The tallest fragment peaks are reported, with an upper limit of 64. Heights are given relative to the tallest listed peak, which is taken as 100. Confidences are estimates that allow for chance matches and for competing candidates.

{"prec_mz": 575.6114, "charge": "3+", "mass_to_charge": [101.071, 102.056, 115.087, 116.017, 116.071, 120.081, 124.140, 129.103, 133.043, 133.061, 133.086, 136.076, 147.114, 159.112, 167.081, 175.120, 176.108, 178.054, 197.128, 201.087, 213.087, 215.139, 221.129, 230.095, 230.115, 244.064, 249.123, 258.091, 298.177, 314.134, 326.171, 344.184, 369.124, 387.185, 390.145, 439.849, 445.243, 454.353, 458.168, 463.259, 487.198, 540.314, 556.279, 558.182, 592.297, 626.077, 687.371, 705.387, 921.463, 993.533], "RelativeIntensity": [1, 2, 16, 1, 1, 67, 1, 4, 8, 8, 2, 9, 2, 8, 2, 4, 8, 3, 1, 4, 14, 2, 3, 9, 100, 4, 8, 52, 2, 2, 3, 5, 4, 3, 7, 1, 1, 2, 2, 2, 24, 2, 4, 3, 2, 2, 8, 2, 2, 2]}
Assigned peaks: 102.056 [E immonium] | 120.081 [F immonium] | 133.043 [C(cam) immonium] | 133.061 [y1] | 197.128 [int. TL-H2O] | 201.087 [int. AE] | 213.087 [y2-NH3] | 215.139 [int. TL] | 221.129 [a2] | 230.095 [int. PC[+57.0215]-CO] | 230.115 [y2] | 249.123 [b2] | 258.091 [int. PC[+57.0215]] | 326.171 [int. LTE-H2O] | 344.184 [int. LTE] | 387.185 [int. SVAE] | 390.145 [y3] | 445.243 [b4-H2O] | 458.168 [int. AEPC[+57.0215]] | 463.259 [b4] | 487.198 [y4] | 592.297 [b5] | 687.371 [b6-H2O] | 705.387 [b6] | 921.463 [b8-H2O]
Candidate: FTLTELFSVAEPC[+57.0215]PN (confidence 99%)
Modified residues: carbamidomethylation on C13
Formula: C78H117N17O25S
Calculated monoisotopic mass: 1723.8127 Da
Matched intensity: 79%
Bond coverage: 8 of 14
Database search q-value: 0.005
From protein: Metacaspase (Tb11.02.0730, Q386I9)
Residues: 342-356
Species: Trypanosoma brucei
Measured neutral mass: 1723.812 Da
Peptide ends: one end was not made by the enzyme
Order not shown by the fragments: F1-T2, L3-T4, F7-E11

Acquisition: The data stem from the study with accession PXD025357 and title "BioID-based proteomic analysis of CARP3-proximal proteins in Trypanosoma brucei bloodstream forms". The sample was taken from Trypanosoma brucei. Conditions of this sample: material: cells; time: bloodstream form. Protein digestion was performed with trypsin. Measured on Q Exactive. The peak lists were processed by MaxQuant, which moves fragments of known charge to their 1+ m/z.